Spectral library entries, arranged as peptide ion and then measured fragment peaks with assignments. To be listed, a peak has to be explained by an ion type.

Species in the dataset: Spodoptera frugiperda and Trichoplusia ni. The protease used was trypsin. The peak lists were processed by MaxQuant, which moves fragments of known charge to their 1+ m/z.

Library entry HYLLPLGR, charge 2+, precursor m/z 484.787
110.072	100 [H immonium],
112.087	3 [R-NH3 immonium],
136.076	29 [Y immonium],
158.092	6 [y1-NH3],
175.119	26 [y1],
183.149	7 [LP-CO internal],
199.180	8 [LL-CO internal],
211.144	7 [LP internal],
227.176	5 [LL internal],
273.135	37 [a2],
301.129	27 [b2],
396.203	15 [b3-H2O],
414.217	4 [b3],
425.251	12 [y4-NH3],
442.277	19 [y4],
555.362	12 [y5],
668.445	41 [y6],
831.509	36 [y7]
Certainty: very strong

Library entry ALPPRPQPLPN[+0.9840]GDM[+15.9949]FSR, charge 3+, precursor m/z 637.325
120.081	6 [F immonium],
157.134	68 [a2],
175.119	8 [y1],
185.128	17 [b2],
351.214	7 [PPR internal],
385.135	2 [PN[+0.9840]GD internal],
409.219	2 [y3],
479.272	3 [PRPQ internal],
492.256	17 [y4-CH4SO],
556.253	8 [y4],
576.325	100 [PPRPQ internal],
664.305	24 [y6-CH4SO],
673.378	52 [PPRPQP internal],
689.409	9 [PRPQPL internal],
728.302	14 [y6],
760.449	6 [b7],
779.330	12 [y7-CH4SO],
843.327	11 [y7],
857.502	3 [b8],
876.384	55 [y8-CH4SO],
922.368	7 [y8-H2O],
940.382	60 [y8],
942.587	8 [a9],
970.584	4 [b9],
1311.634	4 [y12-CH4SO],
1467.735	4 [y13-CH4SO],
1564.786	16 [y14-CH4SO],
1628.783	11 [y14],
1661.838	70 [y15-CH4SO],
1708.819	5 [y15-NH3],
1725.836	25 [y15]
Certainty: very strong